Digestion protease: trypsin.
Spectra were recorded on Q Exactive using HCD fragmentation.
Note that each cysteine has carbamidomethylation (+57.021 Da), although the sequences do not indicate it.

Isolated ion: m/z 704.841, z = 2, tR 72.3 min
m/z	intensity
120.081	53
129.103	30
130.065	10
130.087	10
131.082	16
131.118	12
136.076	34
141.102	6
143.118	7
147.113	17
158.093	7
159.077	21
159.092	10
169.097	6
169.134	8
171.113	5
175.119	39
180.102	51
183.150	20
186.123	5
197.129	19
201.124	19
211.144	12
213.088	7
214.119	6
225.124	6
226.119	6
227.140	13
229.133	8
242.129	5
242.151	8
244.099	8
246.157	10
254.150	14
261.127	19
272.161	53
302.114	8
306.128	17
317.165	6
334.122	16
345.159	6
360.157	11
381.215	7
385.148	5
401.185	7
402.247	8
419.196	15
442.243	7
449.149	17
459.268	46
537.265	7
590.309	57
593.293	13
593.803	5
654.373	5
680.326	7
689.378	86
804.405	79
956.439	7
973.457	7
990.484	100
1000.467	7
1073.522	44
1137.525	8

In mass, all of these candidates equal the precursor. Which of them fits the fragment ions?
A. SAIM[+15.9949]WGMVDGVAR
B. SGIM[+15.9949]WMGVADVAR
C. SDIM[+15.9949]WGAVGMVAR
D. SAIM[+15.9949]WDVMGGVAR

D, i.e. SAIM[+15.9949]WDVMGGVAR. b and y ions matched in the spectrum: 9 for A, 2 for B, 2 for C and 12 for D.

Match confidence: confident
Matched peaks: 175.119 -> y1, 246.157 -> y2, 402.247 -> y4, 459.268 -> y5, 590.309 -> y6, 689.378 -> y7, 804.405 -> y8, 990.484 -> y9, 1137.525 -> y10, 159.077 -> b2, 272.161 -> b3, 419.196 -> b4, 158.093 -> y1-NH3, 229.133 -> y2-NH3, 442.243 -> y5-NH3, 973.457 -> y9-NH3, 1073.522 -> y10-CH4SO, 254.150 -> b3-H2O, 401.185 -> b4-H2O, 131.082 -> a2, 143.118 -> int. VA-CO, 171.113 -> int. VA, 214.119 -> int. GGV, 261.127 -> int. IM[+15.9949], 302.114 -> int. WD, 306.128 -> int. M[+15.9949]W-CO, 334.122 -> int. M[+15.9949]W, 345.159 -> int. VMGG, 449.149 -> int. M[+15.9949]WD, 159.092 -> immonium W